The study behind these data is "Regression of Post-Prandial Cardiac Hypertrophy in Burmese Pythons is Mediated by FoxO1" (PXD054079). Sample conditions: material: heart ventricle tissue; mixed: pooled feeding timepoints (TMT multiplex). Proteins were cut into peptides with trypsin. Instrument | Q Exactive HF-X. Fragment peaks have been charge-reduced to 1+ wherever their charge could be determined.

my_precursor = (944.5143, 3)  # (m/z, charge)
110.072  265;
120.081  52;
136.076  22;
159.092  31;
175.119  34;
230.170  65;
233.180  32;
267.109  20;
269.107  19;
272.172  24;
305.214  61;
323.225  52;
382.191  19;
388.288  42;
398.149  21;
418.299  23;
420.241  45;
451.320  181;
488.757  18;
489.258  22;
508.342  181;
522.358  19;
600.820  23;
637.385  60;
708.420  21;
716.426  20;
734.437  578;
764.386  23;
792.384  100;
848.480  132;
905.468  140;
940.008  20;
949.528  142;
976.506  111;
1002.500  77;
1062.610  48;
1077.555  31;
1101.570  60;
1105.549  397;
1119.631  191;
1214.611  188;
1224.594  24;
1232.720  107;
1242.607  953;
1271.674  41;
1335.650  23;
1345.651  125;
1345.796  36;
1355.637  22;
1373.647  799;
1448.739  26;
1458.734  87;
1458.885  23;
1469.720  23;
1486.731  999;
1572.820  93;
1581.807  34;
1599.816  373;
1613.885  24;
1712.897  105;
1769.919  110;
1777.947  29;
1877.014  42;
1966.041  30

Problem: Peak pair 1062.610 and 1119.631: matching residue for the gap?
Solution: The gap amounts to 57.021; the matching residue is glycine (G) at residue mass 57.021.

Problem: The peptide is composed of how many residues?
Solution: 20 residues long.

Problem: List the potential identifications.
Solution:
#1 [+304.2071]-DEGWLAEHMLILGLTNPEGK[+304.2071] (99%)

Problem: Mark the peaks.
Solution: {"b10": 1486.731, "b8": 1242.607, "b9": 1373.647, "y4": 734.437, "b7": 1105.549, "b11": 1599.816, "Imm-H": 110.072, "y8": 1119.631, "a8": 1214.611, "y1": 451.320, "y2": 508.342, "y6": 949.528, "b5": 905.468, "y5": 848.480, "a9": 1345.651, "b6": 976.506, "b13": 1769.919, "y9": 1232.720, "b12": 1712.897, "b4": 792.384, "a10": 1458.734, "whole tag": 305.214, "y3": 637.385, "y7": 1062.610, "b1": 420.241, "y10": 1345.796, "b11-H2O": 1581.807, "a7": 1077.555, "Imm-W": 159.092, "b15-H2O": 1966.041, "b8-H2O": 1224.594, "a4": 764.386, "y11": 1458.885, "b9-H2O": 1355.637, "internal-EHM": 398.149, "internal-EH": 267.109, "y4-H2O": 716.426, "internal-HML": 382.191, "internal-HM": 269.107}

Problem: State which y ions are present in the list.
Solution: y1, y2, y3, y4, y5, y6, y7, y8, y9, y10 and y11.

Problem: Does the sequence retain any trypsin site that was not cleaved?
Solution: No, none.

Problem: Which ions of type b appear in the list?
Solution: b1, b4, b5, b6, b7, b8, b9, b10, b11, b12 and b13.